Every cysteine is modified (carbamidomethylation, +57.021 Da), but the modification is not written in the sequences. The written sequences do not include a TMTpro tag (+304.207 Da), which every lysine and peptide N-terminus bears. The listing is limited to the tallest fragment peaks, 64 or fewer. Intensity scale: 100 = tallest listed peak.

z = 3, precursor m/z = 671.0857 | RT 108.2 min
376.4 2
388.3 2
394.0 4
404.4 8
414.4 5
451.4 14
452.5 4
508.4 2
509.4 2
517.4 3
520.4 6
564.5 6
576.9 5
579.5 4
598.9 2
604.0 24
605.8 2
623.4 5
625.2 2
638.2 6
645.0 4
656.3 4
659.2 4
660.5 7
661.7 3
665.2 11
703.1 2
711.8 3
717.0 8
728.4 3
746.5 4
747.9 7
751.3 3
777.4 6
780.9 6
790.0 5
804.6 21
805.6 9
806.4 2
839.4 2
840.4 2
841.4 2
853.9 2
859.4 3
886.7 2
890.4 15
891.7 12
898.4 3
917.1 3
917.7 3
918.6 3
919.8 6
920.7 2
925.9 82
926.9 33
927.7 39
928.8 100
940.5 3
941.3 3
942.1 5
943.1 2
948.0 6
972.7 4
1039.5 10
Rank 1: VLGATLLPDLIQK with a sodium ion in place of a proton (+21.982 Da); the site is not settled
Estimated confidence: 90%
Observed mass: 2010.235 Da
Identified fragments: 451.4 = y1 | 579.5 = y2 | 805.6 = y4 | 1039.5 = y6 | 520.4 = y6²⁺ | 576.9 = y7²⁺ | 804.6 = y12²⁺ | 404.4 = b1 | 517.4 = b2 | 746.5 = b5 | 972.7 = b7 | 604.0 = b9²⁺ | 660.5 = b10²⁺ | 717.0 = b11²⁺ | 665.2 = parent-H2O³⁺ | 452.5 = y1 M+1

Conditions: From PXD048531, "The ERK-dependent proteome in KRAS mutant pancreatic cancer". Sample source (organism): Homo sapiens. Urea lysis, reduction/alkylation, LysC/trypsin digestion, TMTpro 16-plex labelling, high-pH RP fractionation (24 proteome fractions; Fe-NTA then TiO2 phosphoenrichment), nanoLC C18 120 min on Orbitrap Fusion Lumos, SPS-MS3 for proteome, HCD MS2 for phosphoproteome. Proteolysis: trypsin. Measured on Orbitrap Fusion Lumos (CID). Fragment tolerance: 0.5 m/z.